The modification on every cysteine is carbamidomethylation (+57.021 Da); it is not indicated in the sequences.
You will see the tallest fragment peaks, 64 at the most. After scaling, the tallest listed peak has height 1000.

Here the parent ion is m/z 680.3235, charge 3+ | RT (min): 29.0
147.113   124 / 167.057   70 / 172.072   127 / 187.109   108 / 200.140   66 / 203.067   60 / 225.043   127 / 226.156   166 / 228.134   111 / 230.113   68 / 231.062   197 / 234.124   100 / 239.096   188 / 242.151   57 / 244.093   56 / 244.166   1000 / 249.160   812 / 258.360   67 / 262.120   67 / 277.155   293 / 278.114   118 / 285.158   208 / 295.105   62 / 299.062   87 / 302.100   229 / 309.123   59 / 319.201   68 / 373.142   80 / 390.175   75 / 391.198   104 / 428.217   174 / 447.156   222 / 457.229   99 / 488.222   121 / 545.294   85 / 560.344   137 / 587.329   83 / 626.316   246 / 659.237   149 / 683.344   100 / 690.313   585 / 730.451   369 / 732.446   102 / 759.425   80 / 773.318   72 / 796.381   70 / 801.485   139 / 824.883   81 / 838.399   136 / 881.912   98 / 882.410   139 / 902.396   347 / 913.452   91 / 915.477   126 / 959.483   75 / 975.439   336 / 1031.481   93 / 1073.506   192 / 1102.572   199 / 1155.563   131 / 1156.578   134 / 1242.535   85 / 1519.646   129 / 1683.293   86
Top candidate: LYNFQNTQKPDPSM[+15.9949]DPK (confidence 0.90)
PTMs: oxidation on M14 | Formula: C89H135N23O30S | Matched intensity: 46% | Bond coverage: 6 of 16 | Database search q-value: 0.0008 | Observed mass: 2037.949 Da | Residues the ladder does not order: L1-Y2, F4-K9, P10-D11, P12-D15
Fragment ions:
147.113   124 (y1) / 167.057   70 (n/a) / 172.072   127 (n/a) / 187.109   108 (n/a) / 200.140   66 (n/a) / 203.067   60 (n/a) / 225.043   127 (n/a) / 226.156   166 (y2-18) / 228.134   111 (n/a) / 230.113   68 (n/a) / 231.062   197 (n/a) / 234.124   100 (n/a) / 239.096   188 (n/a) / 242.151   57 (n/a) / 244.093   56 (n/a) / 244.166   1000 (y2) / 249.160   812 (a2) / 258.360   67 (n/a) / 262.120   67 (n/a) / 277.155   293 (b2) / 278.114   118 (n/a) / 285.158   208 (n/a) / 295.105   62 (n/a) / 299.062   87 (n/a) / 302.100   229 (n/a) / 309.123   59 (n/a) / 319.201   68 (n/a) / 373.142   80 (n/a) / 390.175   75 (internal NFQ) / 391.198   104 (b3) / 428.217   174 (n/a) / 447.156   222 (internal DPSM[+15.9949]) / 457.229   99 (n/a) / 488.222   121 (y4-18) / 545.294   85 (n/a) / 560.344   137 (n/a) / 587.329   83 (n/a) / 626.316   246 (y6-64) / 659.237   149 (internal PDPSM[+15.9949]D) / 683.344   100 (n/a) / 690.313   585 (y6) / 730.451   369 (n/a) / 732.446   102 (n/a) / 759.425   80 (n/a) / 773.318   72 (n/a) / 796.381   70 (n/a) / 801.485   139 (n/a) / 824.883   81 (y14(2+)) / 838.399   136 (y8-64) / 881.912   98 (y15(2+)) / 882.410   139 (y15(2+) isotope) / 902.396   347 (y8) / 913.452   91 (n/a) / 915.477   126 (n/a) / 959.483   75 (n/a) / 975.439   336 (n/a) / 1031.481   93 (n/a) / 1073.506   192 (n/a) / 1102.572   199 (n/a) / 1155.563   131 (n/a) / 1156.578   134 (n/a) / 1242.535   85 (n/a) / 1519.646   129 (n/a) / 1683.293   86 (n/a)

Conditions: Digestion protease: trypsin. Run on Q Exactive, fragmented with HCD.